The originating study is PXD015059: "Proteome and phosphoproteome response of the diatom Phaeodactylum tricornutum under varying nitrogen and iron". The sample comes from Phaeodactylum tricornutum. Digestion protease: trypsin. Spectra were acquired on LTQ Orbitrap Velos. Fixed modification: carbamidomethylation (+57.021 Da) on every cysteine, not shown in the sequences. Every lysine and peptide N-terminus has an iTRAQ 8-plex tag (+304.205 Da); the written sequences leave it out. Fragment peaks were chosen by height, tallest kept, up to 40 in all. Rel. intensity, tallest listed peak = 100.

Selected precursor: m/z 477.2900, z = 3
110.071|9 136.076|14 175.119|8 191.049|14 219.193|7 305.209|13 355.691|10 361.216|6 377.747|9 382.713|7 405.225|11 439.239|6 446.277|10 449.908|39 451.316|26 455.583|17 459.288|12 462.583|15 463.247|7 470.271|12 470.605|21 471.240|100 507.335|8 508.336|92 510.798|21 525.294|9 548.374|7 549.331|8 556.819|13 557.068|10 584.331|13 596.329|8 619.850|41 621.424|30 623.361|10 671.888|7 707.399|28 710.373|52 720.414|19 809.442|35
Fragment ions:
- 136.076: Imm-Y
- 305.209: tag ion
- 451.316: y1
- 508.336: y2
- 525.294: b2
- 596.329: b3
- 621.424: y3
- 710.373: b4
- 809.442: b5
Match: GYANVIGK (0.99)
PTMs: only the fixed ones; Calculated monoisotopic mass: 1428.8550 Da; Error: -4.8 ppm; Matched intensity: 36%; Order taken from the database: G1-Y2